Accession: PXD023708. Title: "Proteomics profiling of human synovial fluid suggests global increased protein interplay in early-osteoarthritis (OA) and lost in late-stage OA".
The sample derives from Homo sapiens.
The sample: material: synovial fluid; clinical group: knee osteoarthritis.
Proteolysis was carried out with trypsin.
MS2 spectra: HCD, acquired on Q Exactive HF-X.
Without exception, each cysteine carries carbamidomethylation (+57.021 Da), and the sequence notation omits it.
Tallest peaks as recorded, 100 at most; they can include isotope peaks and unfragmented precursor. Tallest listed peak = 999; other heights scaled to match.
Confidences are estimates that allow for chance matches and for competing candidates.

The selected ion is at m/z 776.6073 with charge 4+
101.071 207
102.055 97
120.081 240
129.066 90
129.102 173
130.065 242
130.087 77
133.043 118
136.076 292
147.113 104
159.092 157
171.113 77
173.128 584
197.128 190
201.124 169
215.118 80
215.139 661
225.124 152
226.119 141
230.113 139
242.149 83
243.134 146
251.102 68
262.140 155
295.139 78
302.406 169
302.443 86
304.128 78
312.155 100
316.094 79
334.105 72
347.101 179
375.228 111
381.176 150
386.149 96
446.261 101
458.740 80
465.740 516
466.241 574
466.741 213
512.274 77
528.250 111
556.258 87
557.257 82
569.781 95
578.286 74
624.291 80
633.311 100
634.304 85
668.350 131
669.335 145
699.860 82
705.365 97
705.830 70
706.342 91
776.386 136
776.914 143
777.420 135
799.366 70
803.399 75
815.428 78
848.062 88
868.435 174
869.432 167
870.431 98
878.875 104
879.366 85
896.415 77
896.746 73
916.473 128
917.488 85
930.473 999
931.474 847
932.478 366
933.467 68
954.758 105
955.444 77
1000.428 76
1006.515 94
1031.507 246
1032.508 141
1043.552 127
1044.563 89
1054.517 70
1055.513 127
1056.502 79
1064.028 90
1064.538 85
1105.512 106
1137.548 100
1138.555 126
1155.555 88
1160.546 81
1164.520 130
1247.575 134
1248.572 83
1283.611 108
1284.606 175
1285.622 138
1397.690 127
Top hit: ELSSFIDKGQELCADYSEN[+0.9840]TFTEYKK - 99%
Modified residues: deamidation on N19
Chemical formula: C136H203N31O50S
Calculated monoisotopic mass: 3102.4016 Da
Mass error: -0.5 ppm
Intensity explained: 26%
Bonds covered: 11 of 25
Measured neutral mass: 3102.400 Da
Order not shown by the fragments: E1-L2, F5-L12, C13-D15, T22-K25
Labelled peaks:
a(2) 215.139
imm. Y 136.076
y(8) 1031.507
imm. F 120.081
imm. Q 101.071
int CAD 347.101
y(1)-H2O 129.102
b(2)-H2O 225.124
b(2) 243.134
y(8) iso1 1032.508
y(10) 1247.575
y(5) 668.350
y(7) 916.473
imm. C(cam) 133.043
y(1) 147.113
y(14)++ 878.875
b(3)-H2O 312.155
a(1) 102.055
y(10) iso1 1248.572
y(9) 1160.546
y(10)++ 624.291
y(7)++ 458.740
y(6) 815.428
y(1)-NH3 130.087
y(22)+++ 896.415
y(22)+++ iso1 896.746
y(11)++ 705.830